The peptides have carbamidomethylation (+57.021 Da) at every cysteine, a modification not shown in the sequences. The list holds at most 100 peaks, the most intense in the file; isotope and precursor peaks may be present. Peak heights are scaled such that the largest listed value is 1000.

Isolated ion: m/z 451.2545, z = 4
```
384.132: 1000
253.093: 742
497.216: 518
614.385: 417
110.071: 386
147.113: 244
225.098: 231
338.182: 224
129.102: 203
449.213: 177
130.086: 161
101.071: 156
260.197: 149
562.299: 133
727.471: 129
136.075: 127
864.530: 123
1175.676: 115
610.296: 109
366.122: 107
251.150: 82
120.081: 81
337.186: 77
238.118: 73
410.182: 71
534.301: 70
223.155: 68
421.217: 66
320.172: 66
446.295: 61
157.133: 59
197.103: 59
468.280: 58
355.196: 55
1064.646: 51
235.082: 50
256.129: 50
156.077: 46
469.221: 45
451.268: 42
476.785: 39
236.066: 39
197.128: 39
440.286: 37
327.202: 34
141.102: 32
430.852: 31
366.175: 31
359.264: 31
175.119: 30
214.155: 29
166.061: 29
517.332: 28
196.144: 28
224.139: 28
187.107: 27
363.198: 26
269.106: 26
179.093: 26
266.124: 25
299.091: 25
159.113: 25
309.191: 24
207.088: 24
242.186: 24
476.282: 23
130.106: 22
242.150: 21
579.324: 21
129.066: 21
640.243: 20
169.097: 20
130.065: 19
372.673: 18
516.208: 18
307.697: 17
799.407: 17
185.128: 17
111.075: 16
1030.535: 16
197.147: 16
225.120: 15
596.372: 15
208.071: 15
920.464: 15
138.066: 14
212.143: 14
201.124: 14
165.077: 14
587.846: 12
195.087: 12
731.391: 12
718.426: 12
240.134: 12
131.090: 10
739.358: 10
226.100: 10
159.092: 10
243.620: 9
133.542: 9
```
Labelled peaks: b3 = 384.13 | b2 = 253.09 | b4 = 497.22 | y6 = 614.39 | imm. H = 110.07 | y1 = 147.11 | a2 = 225.10 | internal LSH = 338.18 | y1-18 = 129.10 | y1-17 = 130.09 | imm. Q = 101.07 | y2 = 260.20 | y7 = 727.47 | y8 = 864.53 | y11-17 = 1175.68 | b5 = 610.30 | b3-18 = 366.12 | internal HL = 251.15 | internal PAS-18 = 238.12 | internal HL-28 = 223.16 | internal LSH-18 = 320.17 | y4 = 446.30 | internal PASVL = 468.28 | internal PASV = 355.20 | y10 = 1064.65 | b2-18 = 235.08 | internal PAS = 256.13 | a4 = 469.22 | internal LSHL = 451.27 | internal PA-28 = 141.10 | y3 = 359.26 | internal LQ-28 = 214.16 | y5 = 517.33 | internal SV = 187.11 | internal HM = 269.11 | internal SV-28 = 159.11 | y2-18 = 242.19 | y9^2 = 476.28 | y1-18 M+1 = 130.11 | internal LQ = 242.15 | internal PA = 169.10 | y6^2 = 307.70 | imm. H M+1 = 111.08 | y6-18 = 596.37 | b8-18 = 920.46 | internal LS = 201.12 | y11-18^2 = 587.85 | y1-17 M+1 = 131.09 | a2 M+1 = 226.10
Assignment: DHMLLQLSHLPASVLK
How sure: near certain, 99%
Not ruled out: n/a
Elemental formula: C81H136N22O22S; Calculated monoisotopic mass: 1800.9920 Da; Error: -1.7 ppm; Bonds covered: 14 of 15; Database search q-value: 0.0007; Residues whose order the peaks leave open: D1-H2

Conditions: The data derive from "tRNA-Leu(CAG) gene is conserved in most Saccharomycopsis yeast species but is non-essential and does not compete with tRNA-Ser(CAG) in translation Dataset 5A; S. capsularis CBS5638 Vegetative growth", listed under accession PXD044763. The biological material was derived from Saccharomycopsis capsularis. The study asks whether the tRNA-Leu(CAG) gene retained in Saccharomycopsis yeasts takes part in translation of CUG codons, which are normally read as serine. This dataset holds proteomics of S. capsularis strain CBS5638 grown vegetatively, with peptide fractions and a whole cell lysate analysed to check whether CUG sites are translated as Ser or Leu. Sample details: strain: CBS5638; material: cells; time: 3 days (vegetative growth); medium: YPD agar. Cleaved with trypsin. The mass spectrometer used for acquisition was Q Exactive. Multiply charged fragments may be listed at their singly charged m/z, since the data were charge-deconvoluted.